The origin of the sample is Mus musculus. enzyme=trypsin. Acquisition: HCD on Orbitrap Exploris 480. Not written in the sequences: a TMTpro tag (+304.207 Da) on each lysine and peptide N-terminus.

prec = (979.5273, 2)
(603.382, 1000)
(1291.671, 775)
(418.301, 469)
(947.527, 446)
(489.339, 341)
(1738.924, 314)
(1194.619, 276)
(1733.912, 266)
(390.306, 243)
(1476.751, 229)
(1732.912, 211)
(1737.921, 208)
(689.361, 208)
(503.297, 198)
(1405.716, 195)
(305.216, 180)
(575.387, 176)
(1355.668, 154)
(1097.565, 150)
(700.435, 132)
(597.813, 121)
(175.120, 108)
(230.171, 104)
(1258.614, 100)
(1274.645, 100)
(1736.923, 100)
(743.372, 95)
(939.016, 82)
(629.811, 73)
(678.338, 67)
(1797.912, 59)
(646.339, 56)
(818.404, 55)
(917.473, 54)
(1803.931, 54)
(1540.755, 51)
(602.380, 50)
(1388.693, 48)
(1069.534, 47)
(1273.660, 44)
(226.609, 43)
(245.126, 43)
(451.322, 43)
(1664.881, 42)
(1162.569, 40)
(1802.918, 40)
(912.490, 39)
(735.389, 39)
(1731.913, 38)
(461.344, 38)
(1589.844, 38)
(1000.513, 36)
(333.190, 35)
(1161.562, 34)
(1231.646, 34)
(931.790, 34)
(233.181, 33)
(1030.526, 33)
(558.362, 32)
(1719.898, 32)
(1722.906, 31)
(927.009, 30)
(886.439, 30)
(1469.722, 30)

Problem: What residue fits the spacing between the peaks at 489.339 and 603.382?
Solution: Difference 114.043, in line with asparagine (N) (residue mass 114.043).

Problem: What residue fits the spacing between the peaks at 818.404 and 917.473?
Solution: A residue mass of 99.068, that of valine (V), matches the observed gap of 99.069.

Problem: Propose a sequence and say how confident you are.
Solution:
  LANPPPM[+15.9949]VEGEGLASR	near certain

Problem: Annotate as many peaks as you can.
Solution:
603.382: b3
1291.671: y13-CH4SO
418.301: b1
947.527: precursor-CH4SO 2+
489.339: b2
1194.619: y12-CH4SO
390.306: a1
1476.751: y15-CH4SO
689.361: y7
503.297: y5
1405.716: y14-CH4SO
305.216: intact tag
575.387: a3
1355.668: y13
1097.565: y11-CH4SO
700.435: b4
597.813: y12-CH4SO 2+
175.120: y1
1258.614: y12
629.811: y12 2+
678.338: y13 2+
646.339: y13-CH4SO 2+
818.404: y8
917.473: y9
1540.755: y15
245.126: y2-NH3
1162.569: y11 M+1
461.344: a2
1000.513: y10-CH4SO
333.190: y3
1161.562: y11
1469.722: y14